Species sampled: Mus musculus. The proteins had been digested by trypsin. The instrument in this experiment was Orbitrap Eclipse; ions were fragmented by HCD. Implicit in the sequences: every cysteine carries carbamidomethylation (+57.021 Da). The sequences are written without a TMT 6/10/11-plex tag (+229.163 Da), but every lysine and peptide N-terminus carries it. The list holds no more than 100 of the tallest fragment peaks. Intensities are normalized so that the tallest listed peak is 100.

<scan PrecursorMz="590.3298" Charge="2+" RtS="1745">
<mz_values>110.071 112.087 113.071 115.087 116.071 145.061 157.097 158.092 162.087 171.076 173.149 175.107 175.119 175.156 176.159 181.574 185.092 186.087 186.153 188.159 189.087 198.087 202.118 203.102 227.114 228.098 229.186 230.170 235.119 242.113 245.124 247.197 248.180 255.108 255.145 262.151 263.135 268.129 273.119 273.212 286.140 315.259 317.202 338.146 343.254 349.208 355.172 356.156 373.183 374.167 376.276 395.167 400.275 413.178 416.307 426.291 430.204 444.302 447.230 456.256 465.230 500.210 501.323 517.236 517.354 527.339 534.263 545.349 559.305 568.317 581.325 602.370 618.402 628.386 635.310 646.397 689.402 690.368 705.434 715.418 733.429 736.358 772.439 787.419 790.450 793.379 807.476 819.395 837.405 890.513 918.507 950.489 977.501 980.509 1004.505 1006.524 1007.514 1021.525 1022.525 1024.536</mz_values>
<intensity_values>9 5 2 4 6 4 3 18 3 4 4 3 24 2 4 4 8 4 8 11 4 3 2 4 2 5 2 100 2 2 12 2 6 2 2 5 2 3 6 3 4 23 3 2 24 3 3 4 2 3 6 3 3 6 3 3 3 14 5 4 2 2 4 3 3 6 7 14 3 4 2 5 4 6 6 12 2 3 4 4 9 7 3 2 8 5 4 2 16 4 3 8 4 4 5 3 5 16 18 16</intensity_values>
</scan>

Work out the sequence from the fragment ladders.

The precursor ion at m/z 590.3298 carries charge 2+, so its neutral mass is 1178.645 Da.

We read the y series from the C-terminus, starting from water plus a proton (19.018):
y1 175.119: +156.101 = R
y2 262.151: +87.032 = S
y4 447.230: +185.079 = a gap (could be A + N, or G + Q, in either order)
y5 534.263: +87.033 = S
y6 635.310: +101.047 = T
y7 736.358: +101.048 = T
y8 837.405: +101.047 = T
Last y ion to whole peptide (MH+): 342.25 = L/I with the terminal +229.16

b series | from N-terminus | start H+ (1.007):
b1 343.254: +342.247 = L/I with the terminal +229.16
b2 444.302: +101.048 = T
b3 545.349: +101.047 = T
b4 646.397: +101.048 = T
b5 733.429: +87.032 = S
b6 790.450: +57.021 = G
b7 918.507: +128.057 = Q
Between the last b ion and the whole peptide (MH+ - H2O): 243.13 = a gap (could be R + S, in either order)

The spectrum is assigned to LTTTSGQSR, calculated mass 1178.646 Da. Telling L from I takes more than these masses.

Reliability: near certain
Fragment annotation: 112.09 is imm R-NH3, 158.09 is y1-NH3, 175.12 is y1, 230.17 is cleaved tag, 245.12 is y2-NH3, 255.11 is int. SGQ-H2O, 262.15 is y2, 273.12 is int. SGQ, 315.26 is a1, 343.25 is b1, 373.18 is y3-NH3, 374.17 is int. TSGQ, 416.31 is a2, 426.29 is b2-H2O, 430.20 is y4-NH3, 444.30 is b2, 447.23 is y4, 517.24 is y5-NH3, 517.35 is a3, 527.34 is b3-H2O, 534.26 is y5, 545.35 is b3, 581.33 is precursor-H2O++, 618.40 is a4, 628.39 is b4-H2O, 635.31 is y6, 646.40 is b4, 705.43 is a5, 715.42 is b5-H2O, 733.43 is b5, 736.36 is y7, 772.44 is b6-H2O, 790.45 is b6, 819.40 is y8-H2O, 837.41 is y8, 890.51 is a7, 918.51 is b7